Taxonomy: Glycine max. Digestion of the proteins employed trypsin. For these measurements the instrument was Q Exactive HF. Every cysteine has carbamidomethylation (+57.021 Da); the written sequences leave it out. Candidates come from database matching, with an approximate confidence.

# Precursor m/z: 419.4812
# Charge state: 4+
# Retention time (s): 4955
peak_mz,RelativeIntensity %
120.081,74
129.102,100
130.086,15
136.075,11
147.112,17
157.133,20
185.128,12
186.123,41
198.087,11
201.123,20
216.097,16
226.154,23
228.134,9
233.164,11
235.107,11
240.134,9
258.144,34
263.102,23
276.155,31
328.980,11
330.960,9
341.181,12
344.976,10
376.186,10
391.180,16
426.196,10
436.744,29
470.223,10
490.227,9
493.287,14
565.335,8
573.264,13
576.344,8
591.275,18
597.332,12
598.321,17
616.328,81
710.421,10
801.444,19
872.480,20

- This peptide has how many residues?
  Its length is 15 residues.

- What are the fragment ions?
  120.081 (immonium F); 129.102 (y1-H2O); 130.086 (y1-NH3); 147.112 (y1); 157.133 (int. IA-CO); 185.128 (int. IA); 186.123 (int. GK); 198.087 (int. NT-H2O); 201.123 (int. TV); 216.097 (int. NT); 226.154 (int. KP); 228.134 (int. LN); 235.107 (a2); 258.144 (y2-H2O); 263.102 (b2); 276.155 (y2); 341.181 (int. PKD); 376.186 (b3); 391.180 (y3); 436.744 (y8^2+); 470.223 (int. PKDE); 490.227 (b4); 493.287 (y9^2+); 573.264 (b5-H2O); 591.275 (b5); 598.321 (y5-H2O); 616.328 (y5); 801.444 (y7); 872.480 (y8)

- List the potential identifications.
  FDLNTVIAGKPKDEK
Reliability: 0.99
Close rivals: none found

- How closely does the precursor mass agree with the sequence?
  By calculation the m/z is 419.4820, which means an error of -1.9 ppm.

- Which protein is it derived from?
  16 kDa subunit of oxygen evolving system of photosystem II (GLYMA_07G112000, I1KJL7), residues 174 to 188; the same sequence is also encoded elsewhere (other genes: 1).